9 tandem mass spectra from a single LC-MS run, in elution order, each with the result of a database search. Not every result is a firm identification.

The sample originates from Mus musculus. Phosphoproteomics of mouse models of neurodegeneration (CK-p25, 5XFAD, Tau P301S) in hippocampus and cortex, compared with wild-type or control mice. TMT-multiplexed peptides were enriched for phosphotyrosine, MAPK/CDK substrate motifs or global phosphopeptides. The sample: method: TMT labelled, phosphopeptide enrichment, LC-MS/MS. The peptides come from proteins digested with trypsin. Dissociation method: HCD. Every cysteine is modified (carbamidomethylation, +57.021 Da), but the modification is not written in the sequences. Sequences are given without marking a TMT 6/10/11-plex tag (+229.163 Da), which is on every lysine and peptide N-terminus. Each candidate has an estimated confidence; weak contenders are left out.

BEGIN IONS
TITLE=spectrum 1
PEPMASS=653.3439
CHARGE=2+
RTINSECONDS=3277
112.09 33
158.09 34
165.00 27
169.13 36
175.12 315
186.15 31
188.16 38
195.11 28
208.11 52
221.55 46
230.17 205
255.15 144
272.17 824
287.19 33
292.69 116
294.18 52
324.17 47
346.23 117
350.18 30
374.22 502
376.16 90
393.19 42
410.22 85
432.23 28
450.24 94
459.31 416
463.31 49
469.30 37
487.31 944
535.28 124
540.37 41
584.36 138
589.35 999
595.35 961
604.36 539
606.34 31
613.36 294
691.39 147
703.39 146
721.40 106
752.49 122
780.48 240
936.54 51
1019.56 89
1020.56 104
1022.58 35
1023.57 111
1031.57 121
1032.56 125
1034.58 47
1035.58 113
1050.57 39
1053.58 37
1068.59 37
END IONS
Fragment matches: y1 (175.12); y2 (272.17); b1 (287.19); b2 (374.22); b3 (487.31); b4 (584.36); b6 (780.48); y1-NH3 (158.09); y2-NH3 (255.15); y7-H3PO4 (721.40); b3-H2O (469.30); b8-H3PO4 (936.54); a2 (346.23); a3 (459.31); a6 (752.49); parent-H3PO4++ (604.36); int(PP) (195.11); int(PPV) (294.18); imm. R-NH3 (112.09); cleaved tag (230.17)
Plausible peptides:
- GSLPPVSS(ph)PR (confidence 0.95)
Modified residues: phosphorylation on S8; Molecular formula: C51[13C]4H94N14[15N]O19P; Precursor mass error: +3.1 ppm; Explained intensity: 53%; Bond coverage: 7 of 9

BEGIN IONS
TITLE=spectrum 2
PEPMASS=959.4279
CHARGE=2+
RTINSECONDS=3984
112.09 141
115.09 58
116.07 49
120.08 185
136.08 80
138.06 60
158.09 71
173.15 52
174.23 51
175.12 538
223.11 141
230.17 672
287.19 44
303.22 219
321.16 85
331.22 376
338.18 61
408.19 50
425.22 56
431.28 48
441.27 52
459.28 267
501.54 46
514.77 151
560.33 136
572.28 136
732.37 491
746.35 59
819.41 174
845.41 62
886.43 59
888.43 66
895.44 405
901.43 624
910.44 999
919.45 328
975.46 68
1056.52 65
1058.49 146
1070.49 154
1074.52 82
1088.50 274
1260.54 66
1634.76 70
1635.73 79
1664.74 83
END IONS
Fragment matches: y1 (175.12); y2 (338.18); y3 (425.22); y4 (572.28); y6 (746.35); y7 (845.41); b1 (331.22); b2 (459.28); b3 (560.33); b5 (732.37); b6 (819.41); y1-NH3 (158.09); y2-NH3 (321.16); y3-NH3 (408.19); y10-H3PO4 (1088.50); y12-H3PO4 (1260.54); b2-H2O (441.27); b7-H2O (888.43); b8-H3PO4 (975.46); b9-H3PO4 (1074.52); a1 (303.22); a2 (431.28); parent-H3PO4++ (910.44); imm. R-NH3 (112.09); imm. F (120.08); imm. Y (136.08); cleaved tag (230.17)
Plausible peptides:
- TQTGDSSS(ph)VSSFSYR (confidence 0.50)
- TQTGDSS(ph)SVSSFSYR (confidence 0.45)
Positional isomers that this scan does not fully resolve.

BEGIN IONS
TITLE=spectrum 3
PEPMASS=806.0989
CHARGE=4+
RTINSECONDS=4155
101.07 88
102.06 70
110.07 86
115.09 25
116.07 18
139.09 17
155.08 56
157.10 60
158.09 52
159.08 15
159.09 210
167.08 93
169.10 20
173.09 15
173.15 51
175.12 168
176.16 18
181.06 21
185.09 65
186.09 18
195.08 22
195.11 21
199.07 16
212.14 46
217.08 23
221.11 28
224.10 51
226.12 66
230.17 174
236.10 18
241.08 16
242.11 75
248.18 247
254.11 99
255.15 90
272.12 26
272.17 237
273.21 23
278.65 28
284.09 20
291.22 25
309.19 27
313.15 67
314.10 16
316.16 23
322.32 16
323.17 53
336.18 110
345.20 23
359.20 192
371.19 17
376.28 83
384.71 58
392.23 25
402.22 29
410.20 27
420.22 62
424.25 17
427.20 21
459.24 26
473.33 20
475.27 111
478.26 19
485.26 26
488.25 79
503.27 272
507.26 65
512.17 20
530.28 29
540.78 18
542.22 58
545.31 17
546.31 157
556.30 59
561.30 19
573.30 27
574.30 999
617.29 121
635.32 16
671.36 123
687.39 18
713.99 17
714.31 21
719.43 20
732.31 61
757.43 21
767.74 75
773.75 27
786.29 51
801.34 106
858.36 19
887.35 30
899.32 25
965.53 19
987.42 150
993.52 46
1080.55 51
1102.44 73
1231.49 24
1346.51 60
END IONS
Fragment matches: y1 (175.12); y2 (272.17); y3 (359.20); y4 (488.25); y5 (617.29); y6 (732.31); y7 (899.32); b1 (345.20); b2 (402.22); b3 (503.27); b4 (574.30); b5 (671.36); b8 (993.52); b9 (1080.55); y1-NH3 (158.09); y2-NH3 (255.15); y6-H2O (714.31); y7-H3PO4 (801.34); y8-H3PO4 (987.42); y9-H3PO4 (1102.44); y10-H3PO4 (1231.49); y11-H3PO4 (1346.51); b3-H2O (485.26); b4-H2O (556.30); a3 (475.27); a4 (546.31); a8 (965.53); int(PG) (155.08); int(SP-CO) (157.10); int(GT) (159.08); int(SP-H2O) (167.08); int(AP) (169.10); int(TA) (173.09); int(SP) (185.09); int(GQ) (186.09); int(PP) (195.11); int(ES-H2O) (199.07); int(ES) (217.08); int(SPG-H2O) (224.10); int(PQ) (226.12); int(SPG) (242.11); int(SPS-H2O) (254.11); int(SPS) (272.12); int(PQS) (313.15); int(PPQ) (323.17); int(PPQS) (410.20); int(PPPQ) (420.22); int(PGSGQ) (427.20); int(PPPQS) (507.26); int(PGSGQD) (542.22); imm. Q (101.07); imm. E (102.06); imm. W (159.09); cleaved tag (230.17)
Plausible peptides:
- DGTAPPPQSPSSPGSGQDEDWS(ph)DEESPR (confidence 0.90)
Modified residues: phosphorylation on S22; Molecular formula: C127[13C]4H195N35[15N]O57P; Precursor mass error: +11.0 ppm; Explained intensity: 76%; Bond coverage: 14 of 27; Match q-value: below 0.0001

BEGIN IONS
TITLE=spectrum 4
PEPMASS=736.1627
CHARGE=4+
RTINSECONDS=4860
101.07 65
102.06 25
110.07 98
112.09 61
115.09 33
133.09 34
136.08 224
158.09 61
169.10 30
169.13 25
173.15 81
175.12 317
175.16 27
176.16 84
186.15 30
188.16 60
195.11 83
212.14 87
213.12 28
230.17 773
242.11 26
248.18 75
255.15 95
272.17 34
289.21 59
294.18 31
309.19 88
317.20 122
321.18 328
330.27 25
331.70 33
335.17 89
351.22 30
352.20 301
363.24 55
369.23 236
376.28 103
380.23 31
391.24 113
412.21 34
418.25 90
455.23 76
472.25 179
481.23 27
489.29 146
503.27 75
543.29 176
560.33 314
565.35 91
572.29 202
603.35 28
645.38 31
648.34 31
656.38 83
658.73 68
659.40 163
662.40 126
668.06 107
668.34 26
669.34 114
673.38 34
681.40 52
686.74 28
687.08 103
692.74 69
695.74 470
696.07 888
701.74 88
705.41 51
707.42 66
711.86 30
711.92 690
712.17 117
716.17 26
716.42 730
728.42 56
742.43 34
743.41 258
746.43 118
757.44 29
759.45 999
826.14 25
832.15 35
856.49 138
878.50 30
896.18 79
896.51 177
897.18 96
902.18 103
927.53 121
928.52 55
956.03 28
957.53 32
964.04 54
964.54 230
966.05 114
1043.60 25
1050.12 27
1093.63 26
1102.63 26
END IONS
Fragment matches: y1 (175.12); y2 (272.17); y3 (369.23); y5 (565.35); y6 (662.40); y6++ (331.70); y7 (759.45); y7++ (380.23); b1 (317.20); b2 (418.25); b3 (489.29); b4 (560.33); b5 (659.40); b6 (746.43); b12+++ (668.06); y1-NH3 (158.09); y2-NH3 (255.15); y3-H2O (351.22); y3-NH3 (352.20); y6-NH3 (645.38); y7-NH3 (742.43); b6-H2O (728.42); a1 (289.21); int(PPV) (294.18); int(PPPV) (391.24); imm. R-NH3 (112.09); imm. Y (136.08); cleaved tag (230.17)
Plausible peptides:
- STAAVSYTNYKKT(ph)PPPVPPR (confidence 0.30)
- STAAVSYTNY(ph)KKTPPPVPPR (confidence 0.25)
- STAAVSY(ph)TNYKKTPPPVPPR (confidence 0.20)
- STAAVSYT(ph)NYKKTPPPVPPR (confidence 0.20)
Positional isomers that this scan does not fully resolve.

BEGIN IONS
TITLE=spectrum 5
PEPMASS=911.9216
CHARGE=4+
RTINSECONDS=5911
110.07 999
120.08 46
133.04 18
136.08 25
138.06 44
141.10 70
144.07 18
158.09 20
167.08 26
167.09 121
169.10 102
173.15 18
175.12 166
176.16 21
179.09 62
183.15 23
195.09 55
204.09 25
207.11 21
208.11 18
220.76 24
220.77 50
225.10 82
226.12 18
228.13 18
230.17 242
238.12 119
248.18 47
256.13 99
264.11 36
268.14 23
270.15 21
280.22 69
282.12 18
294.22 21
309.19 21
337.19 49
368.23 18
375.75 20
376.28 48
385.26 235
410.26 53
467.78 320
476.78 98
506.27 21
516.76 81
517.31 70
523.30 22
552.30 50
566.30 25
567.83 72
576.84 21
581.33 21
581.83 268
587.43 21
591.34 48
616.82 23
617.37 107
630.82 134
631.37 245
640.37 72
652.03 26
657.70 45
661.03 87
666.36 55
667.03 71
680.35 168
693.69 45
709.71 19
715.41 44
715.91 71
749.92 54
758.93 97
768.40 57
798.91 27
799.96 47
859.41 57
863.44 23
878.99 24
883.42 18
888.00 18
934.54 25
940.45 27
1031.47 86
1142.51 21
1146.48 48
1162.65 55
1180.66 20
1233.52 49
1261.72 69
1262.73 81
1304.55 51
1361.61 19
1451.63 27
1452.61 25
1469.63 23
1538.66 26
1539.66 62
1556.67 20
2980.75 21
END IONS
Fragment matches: y1 (175.12); y3 (385.26); b1 (587.43); b1++ (294.22); b2++ (375.75); b4++ (516.76); b5++ (566.30); b6++ (630.82); b7++ (680.35); y1-NH3 (158.09); y3-NH3 (368.23); y8-H3PO4 (859.41); y10-H3PO4 (1031.47); y11-H3PO4 (1146.48); y12-H3PO4 (1233.52); y13-H3PO4 (1304.55); y14-H3PO4 (1451.63); y15-H3PO4 (1538.66); b3-H3PO4++ (410.26); b4-H3PO4 (934.54); b4-H3PO4++ (467.78); b5-H3PO4++ (517.31); b6-H3PO4 (1162.65); b6-H3PO4++ (581.83); b7-H3PO4 (1261.72); b7-H3PO4++ (631.37); b9-H3PO4++ (715.41); b10-H3PO4++ (758.93); b10-H2O++ (798.91); int(PA-CO) (141.10); int(GH-CO) (167.09); int(PA) (169.10); int(GH) (195.09); int(HS) (225.10); int(PAS-H2O) (238.12); int(PAS) (256.13); int(GHS-H2O) (264.11); int(GHS) (282.12); imm. H (110.07); imm. F (120.08); imm. C(cam) (133.04); imm. Y (136.08); cleaved tag (230.17); b9-H3PO4++ isotope (715.91); b7-H3PO4 isotope (1262.73)
Plausible peptides:
- KYS(ph)DVEVPASVTGHSFASDGDSGTCS(ph)PLR (confidence 0.70)
- KYS(ph)DVEVPASVTGHSFASDGDS(ph)GTCSPLR (confidence 0.20)
- KYS(ph)DVEVPASVTGHSFASDGDSGT(ph)CSPLR (confidence 0.10)
Positional isomers that this scan does not fully resolve.

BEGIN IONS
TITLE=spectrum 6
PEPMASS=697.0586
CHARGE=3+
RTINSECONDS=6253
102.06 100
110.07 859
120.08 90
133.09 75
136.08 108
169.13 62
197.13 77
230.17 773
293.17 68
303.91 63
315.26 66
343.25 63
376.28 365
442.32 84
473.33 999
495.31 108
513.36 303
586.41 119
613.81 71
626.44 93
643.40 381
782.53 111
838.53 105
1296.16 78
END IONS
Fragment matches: y1 (376.28); y2 (473.33); y3 (586.41); y5 (782.53); b1 (343.25); b2 (442.32); b3 (513.36); b4 (626.44); b6-CH4SO (838.53); a1 (315.26); int(PV-CO) (169.13); int(PV) (197.13); imm. E (102.06); imm. H (110.07); cleaved tag (230.17)
Plausible peptides:
- IVALM(ox)ETHS(ph)PVLPK (confidence 0.90)
- IVALM(ox)ET(ph)HSPVLPK (confidence 0.10)
Positional isomers that this scan does not fully resolve.
Modified residues: oxidation on M5 and phosphorylation on S9; Molecular formula: C86[13C]8H160N19[15N]2O27PS; Precursor mass error: +3.8 ppm; Explained intensity: 80%; Bond coverage: 8 of 13

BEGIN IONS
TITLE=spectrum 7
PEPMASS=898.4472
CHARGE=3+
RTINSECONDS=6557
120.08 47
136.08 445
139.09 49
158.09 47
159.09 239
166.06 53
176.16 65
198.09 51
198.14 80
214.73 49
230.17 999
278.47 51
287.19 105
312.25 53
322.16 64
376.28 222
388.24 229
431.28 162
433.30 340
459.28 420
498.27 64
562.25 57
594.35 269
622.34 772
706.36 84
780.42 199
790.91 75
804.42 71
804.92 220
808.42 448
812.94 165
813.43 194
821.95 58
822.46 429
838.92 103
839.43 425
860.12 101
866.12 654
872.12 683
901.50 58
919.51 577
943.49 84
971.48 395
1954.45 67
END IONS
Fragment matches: y1 (376.28); y2 (433.30); y5 (822.46); y6 (919.51); b1 (287.19); b2 (388.24); b3 (459.28); b4 (622.34); b5 (808.42); b6 (971.48); b13++ (804.42); y6-H2O (901.50); y14-H3PO4++ (812.94); b14-H3PO4++ (838.92); a3 (431.28); a4 (594.35); a5 (780.42); a6 (943.49); imm. Y (136.08); imm. W (159.09); cleaved tag (230.17); y14-H3PO4++ isotope (813.43)
Plausible peptides:
- GTAYWYPPGSAARS(ph)PPYEGK (confidence 0.95)
Modified residues: phosphorylation on S14; Molecular formula: C116[13C]8H180N27[15N]2O36P; Precursor mass error: +3.9 ppm; Explained intensity: 69%; Bond coverage: 11 of 19; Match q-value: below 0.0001

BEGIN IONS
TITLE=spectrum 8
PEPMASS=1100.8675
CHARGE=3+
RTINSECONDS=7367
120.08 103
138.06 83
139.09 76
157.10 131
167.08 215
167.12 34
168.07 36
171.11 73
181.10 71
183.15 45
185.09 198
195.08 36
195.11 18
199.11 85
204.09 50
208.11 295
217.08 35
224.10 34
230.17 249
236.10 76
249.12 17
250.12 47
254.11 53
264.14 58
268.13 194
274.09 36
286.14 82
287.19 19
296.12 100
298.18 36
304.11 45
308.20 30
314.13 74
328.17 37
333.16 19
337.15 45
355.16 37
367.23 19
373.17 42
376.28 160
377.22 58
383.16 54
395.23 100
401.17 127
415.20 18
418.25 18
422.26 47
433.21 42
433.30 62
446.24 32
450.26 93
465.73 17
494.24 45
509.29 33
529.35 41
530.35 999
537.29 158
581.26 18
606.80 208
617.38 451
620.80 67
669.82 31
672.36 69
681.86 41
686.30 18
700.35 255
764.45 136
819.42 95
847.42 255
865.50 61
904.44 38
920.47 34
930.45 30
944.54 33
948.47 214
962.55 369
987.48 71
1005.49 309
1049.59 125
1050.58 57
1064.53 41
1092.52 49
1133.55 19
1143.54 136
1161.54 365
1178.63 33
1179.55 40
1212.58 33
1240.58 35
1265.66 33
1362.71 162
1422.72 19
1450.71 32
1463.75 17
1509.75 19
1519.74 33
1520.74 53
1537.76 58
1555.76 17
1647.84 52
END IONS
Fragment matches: y1 (376.28); y2 (433.30); y3 (530.35); y4 (617.38); y5 (764.45); y6 (865.50); y7 (962.55); y8 (1049.59); y9 (1178.63); y10 (1265.66); y11 (1362.71); y11++ (681.86); y12 (1463.75); y14 (1647.84); b1 (287.19); b2 (450.26); b3 (537.29); b4 (700.35); b5 (847.42); b6 (948.47); b7 (1005.49); b8 (1092.52); b9 (1179.55); y7-H2O (944.54); b6-H2O (930.45); b7-H2O (987.48); b9-H2O (1161.54); b13-H3PO4 (1555.76); a2 (422.26); a3 (509.29); a4 (672.36); a5 (819.42); a6 (920.47); a8 (1064.53); int(SP-CO) (157.10); int(SP-H2O) (167.08); int(PP-CO) (167.12); int(TP-CO) (171.11); int(TP-H2O) (181.10); int(SP) (185.09); int(PP) (195.11); int(TP) (199.11); int(SE) (217.08); int(FT) (249.12); int(PST-H2O) (268.13); int(PST) (286.14); int(PSE-H2O) (296.12); int(SES) (304.11); int(PPL) (308.20); int(PSE) (314.13); int(STPS) (373.17); int(SPPL) (395.23); int(PSES) (401.17); int(SPTF) (433.21); imm. F (120.08); cleaved tag (230.17)
Plausible peptides:
- GYSYFTGSSPPLS(ph)PSTPSESPTFSPGK (confidence 0.75)
- GYSYFTGSS(ph)PPLSPSTPSESPTFSPGK (confidence 0.20)
Positional isomers that this scan does not fully resolve.

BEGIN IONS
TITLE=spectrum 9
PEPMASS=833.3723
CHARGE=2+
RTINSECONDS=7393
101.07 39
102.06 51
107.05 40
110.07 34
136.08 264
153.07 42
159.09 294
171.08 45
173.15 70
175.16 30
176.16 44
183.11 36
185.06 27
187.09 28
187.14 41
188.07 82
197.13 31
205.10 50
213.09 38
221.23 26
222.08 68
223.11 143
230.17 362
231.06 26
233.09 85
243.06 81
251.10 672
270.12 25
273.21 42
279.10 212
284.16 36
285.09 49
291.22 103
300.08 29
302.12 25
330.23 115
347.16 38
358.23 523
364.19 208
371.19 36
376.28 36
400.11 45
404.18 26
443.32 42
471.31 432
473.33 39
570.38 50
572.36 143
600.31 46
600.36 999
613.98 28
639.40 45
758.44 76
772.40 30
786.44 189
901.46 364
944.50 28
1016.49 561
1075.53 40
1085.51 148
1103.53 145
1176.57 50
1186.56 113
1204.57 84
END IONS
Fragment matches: b1 (358.23); b2 (471.31); b3 (600.36); b4 (786.44); b5 (901.46); b6 (1016.49); b7 (1103.53); b8 (1204.57); y2-H3PO4 (251.10); y3-H3PO4 (364.19); b7-H2O (1085.51); b8-H2O (1186.56); a1 (330.23); a2 (443.32); a3 (572.36); a4 (758.44); a7 (1075.53); a8 (1176.57); int(DD) (231.06); int(WD) (302.12); imm. Q (101.07); imm. E (102.06); imm. Y (136.08); imm. W (159.09); cleaved tag (230.17)
Plausible peptides:
- QLEWDDSTLS(ph)Y (confidence 0.99)
Modified residues: phosphorylation on S10; Molecular formula: C68[13C]4H106N14[15N]O28P; Precursor mass error: +7.6 ppm; Explained intensity: 75%; Bond coverage: 8 of 10; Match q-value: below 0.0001